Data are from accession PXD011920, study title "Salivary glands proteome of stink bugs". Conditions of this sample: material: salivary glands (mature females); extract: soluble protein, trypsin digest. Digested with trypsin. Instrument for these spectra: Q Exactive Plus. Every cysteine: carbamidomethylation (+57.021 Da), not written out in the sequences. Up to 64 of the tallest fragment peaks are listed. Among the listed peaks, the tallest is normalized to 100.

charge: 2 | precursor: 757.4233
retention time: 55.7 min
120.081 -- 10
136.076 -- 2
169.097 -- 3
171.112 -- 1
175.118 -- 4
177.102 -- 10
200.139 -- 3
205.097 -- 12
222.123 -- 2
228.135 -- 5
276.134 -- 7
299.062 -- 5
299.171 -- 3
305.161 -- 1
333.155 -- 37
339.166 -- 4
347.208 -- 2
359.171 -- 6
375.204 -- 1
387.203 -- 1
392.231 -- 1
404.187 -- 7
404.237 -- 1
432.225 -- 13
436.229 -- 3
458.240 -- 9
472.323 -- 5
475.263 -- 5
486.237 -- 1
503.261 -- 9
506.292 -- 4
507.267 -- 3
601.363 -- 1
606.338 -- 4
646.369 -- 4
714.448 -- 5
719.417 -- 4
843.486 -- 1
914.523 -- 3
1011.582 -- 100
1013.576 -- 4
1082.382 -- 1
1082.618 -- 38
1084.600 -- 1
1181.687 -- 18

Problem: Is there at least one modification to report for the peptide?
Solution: No modification to report.

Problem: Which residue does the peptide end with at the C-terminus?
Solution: Residue: arginine (R).

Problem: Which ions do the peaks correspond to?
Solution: F immonium 120.081, int. AP 169.097, int. VA 171.112, y1 175.118, a2 177.102, int. QV-CO 200.139, b2 205.097, int. QV 228.135, int. FQ 276.134, int. QVA 299.171, a3 305.161, b3 333.155, int. FQV 375.204, b4 432.225, y4 472.323, a5 475.263, b5-NH3 486.237, b5 503.261, y9^2+ 506.292, y5 601.363, y12-H2O^2+ 646.369, y6 714.448, y7 843.486, y8 914.523, y9 1011.582, y10 1082.618, y11 1181.687

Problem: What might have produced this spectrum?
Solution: {"GFQVAPAELEALLR": "almost certain"}

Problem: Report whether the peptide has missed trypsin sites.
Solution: No.

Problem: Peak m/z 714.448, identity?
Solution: m/z 714.448: y6, the last 6 residues (LEALLR), charge 1+.

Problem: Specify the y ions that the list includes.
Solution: y1, y4, y5, y6, y7, y8, y9, y10 and y11.

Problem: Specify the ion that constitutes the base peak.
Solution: The identity of the m/z 1011.582 peak is y9: the last 9 residues (PAELEALLR), charge 1+.